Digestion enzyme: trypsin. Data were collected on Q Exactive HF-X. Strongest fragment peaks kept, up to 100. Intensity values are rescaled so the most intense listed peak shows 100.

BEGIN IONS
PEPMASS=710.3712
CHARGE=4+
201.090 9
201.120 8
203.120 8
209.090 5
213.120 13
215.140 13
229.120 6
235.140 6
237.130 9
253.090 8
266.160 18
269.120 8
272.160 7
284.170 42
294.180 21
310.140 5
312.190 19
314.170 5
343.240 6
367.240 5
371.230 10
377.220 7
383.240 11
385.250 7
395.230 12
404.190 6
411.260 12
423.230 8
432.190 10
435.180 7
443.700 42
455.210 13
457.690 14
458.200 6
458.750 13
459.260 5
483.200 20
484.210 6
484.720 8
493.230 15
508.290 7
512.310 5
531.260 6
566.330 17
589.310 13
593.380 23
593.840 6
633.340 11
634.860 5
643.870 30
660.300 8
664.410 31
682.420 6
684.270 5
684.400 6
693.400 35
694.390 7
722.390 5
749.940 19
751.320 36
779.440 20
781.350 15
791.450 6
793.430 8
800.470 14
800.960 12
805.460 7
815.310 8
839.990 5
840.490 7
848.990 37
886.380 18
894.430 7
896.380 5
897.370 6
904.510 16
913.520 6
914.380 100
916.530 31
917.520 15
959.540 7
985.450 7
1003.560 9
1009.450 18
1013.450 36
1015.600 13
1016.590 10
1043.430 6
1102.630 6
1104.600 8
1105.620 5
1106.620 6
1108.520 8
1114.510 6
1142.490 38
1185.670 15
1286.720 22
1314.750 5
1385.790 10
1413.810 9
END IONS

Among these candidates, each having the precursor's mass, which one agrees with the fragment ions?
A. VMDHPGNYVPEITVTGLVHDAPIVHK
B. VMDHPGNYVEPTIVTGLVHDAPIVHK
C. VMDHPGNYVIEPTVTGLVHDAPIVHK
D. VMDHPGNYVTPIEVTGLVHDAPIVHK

Selected: B, VMDHPGNYVEPTIVTGLVHDAPIVHK. Ion matches (b and y): 19 for A, 23 for B, 18 for C and 19 for D.

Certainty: 99%
Ions assigned:
914.380	b8
284.170	y2
1142.490	b10
848.990	y16^2+
1013.450	b9
751.320	b7
693.400	y13^2+
664.410	y6
643.870	y12^2+
593.380	y5
1286.720	y12
294.180	internal PTI-18
779.440	y7
483.200	b4
312.190	internal PTI
749.940	y14^2+
266.160	y2-18
566.330	y16^3+
904.510	y17-18^2+
1185.670	y11
457.690	b8^2+
800.470	y15^2+
455.210	a4
458.750	y8^2+
215.140	internal TI
411.260	internal PTIV
383.240	y3
371.230	internal IVTG
1385.790	y13
432.190	internal PGNY
660.300	internal PGNYVE
203.120	a2
272.160	internal TGL
508.290	y9^2+
840.490	y16-17^2+
985.450	a9
684.400	y13-18^2+
229.120	internal VE
791.450	y15-18^2+
913.520	y17^2+
634.860	y12-18^2+
512.310	internal PTIVT
839.990	y16-18^2+
310.140	b6-18^2+
896.380	b8-18